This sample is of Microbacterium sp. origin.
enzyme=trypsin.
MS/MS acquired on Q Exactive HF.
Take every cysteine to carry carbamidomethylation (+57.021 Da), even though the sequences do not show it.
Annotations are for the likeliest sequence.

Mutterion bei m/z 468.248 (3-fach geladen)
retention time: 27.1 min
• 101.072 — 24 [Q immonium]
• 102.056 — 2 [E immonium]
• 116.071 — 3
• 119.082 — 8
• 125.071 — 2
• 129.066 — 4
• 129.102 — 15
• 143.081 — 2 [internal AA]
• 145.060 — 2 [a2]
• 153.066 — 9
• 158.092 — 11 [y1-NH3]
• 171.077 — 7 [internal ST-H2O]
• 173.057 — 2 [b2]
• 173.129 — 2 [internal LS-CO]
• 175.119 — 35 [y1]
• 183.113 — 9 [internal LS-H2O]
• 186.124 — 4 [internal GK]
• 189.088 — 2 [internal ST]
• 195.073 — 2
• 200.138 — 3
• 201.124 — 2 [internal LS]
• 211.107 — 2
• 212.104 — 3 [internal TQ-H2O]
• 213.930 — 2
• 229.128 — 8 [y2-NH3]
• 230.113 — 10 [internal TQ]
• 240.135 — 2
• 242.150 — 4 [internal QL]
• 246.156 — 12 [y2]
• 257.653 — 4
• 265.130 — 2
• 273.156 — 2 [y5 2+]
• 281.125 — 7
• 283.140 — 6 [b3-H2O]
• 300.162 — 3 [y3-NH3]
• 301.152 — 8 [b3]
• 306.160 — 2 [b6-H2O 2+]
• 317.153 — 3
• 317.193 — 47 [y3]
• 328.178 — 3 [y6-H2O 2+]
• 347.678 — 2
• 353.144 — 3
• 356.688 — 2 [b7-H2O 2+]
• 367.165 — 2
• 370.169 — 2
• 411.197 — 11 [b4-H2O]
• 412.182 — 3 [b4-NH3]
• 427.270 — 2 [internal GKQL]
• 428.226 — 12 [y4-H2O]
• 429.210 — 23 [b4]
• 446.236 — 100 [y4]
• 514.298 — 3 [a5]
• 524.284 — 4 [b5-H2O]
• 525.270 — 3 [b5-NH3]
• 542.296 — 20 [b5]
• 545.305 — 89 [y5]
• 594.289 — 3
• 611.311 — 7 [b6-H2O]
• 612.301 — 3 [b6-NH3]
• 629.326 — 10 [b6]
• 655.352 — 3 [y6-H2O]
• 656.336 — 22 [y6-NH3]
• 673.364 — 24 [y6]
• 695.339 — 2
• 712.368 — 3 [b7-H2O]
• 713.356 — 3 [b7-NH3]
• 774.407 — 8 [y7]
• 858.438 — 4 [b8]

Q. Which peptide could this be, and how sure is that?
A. {"DGKQLSTQVEAAR": "very strong, 99%"}

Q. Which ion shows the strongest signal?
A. m/z 446.236 = y4; the last 4 residues (EAAR), charge 1+.

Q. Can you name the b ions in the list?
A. b2, b3, b4, b5, b6 and b8.